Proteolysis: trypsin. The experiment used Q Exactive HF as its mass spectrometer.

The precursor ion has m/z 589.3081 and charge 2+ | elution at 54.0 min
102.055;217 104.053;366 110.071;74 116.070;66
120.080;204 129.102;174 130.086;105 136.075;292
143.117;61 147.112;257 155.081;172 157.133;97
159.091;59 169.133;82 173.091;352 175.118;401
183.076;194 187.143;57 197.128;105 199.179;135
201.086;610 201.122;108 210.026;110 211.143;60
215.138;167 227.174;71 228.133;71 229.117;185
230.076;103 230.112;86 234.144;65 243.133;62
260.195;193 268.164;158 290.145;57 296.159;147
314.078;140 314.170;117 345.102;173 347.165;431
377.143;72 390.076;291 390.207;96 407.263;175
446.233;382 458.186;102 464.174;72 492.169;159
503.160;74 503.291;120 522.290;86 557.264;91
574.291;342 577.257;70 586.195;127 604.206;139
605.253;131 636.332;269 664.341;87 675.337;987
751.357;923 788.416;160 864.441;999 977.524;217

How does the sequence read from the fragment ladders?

For the precursor at m/z 589.3081 in charge state 2+, the neutral mass is 1176.602 Da.

The y series is read from the C-terminus and starts from water plus a proton (19.018):
y1 147.112: +128.094 = K
y2 260.195: +113.083 = L/I
y3 407.263: +147.068 = F
y4 522.290: +115.027 = D
y5 636.332: +114.042 = N
y6 751.357: +115.025 = D
y7 864.441: +113.084 = L/I
y8 977.524: +113.083 = L/I
MH+ exceeds the last y ion by 200.08, corresponding to possibly A + E (order not shown)

Series: b; read from: N-terminus; start: a proton (1.007):
b2 201.086: +200.079 = possibly A + E (order not shown)
b3 314.170: +113.084 = L/I

Result: [200.079]LLDNDFLK, incomplete where a mass is shown. I and L are not distinguished.

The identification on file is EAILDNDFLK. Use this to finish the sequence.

200.079 = EA (calculated 200.080)
The whole peptide comes to 1176.603 Da, against 1176.602 measured.

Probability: 99%
Ions assigned:
y1	147.112
y2	260.195
y3	407.263
y4	522.290
y5	636.332
y6	751.357
y7	864.441
y8	977.524
b2	201.086
b3	314.170
y1-H2O	129.102
y1-NH3	130.086
b2-H2O	183.076
b3-H2O	296.159
a1	102.055
a2	173.091
int DND	345.102
int NDF	377.143
int LDND	458.186
int DNDF	492.169
imm. F	120.080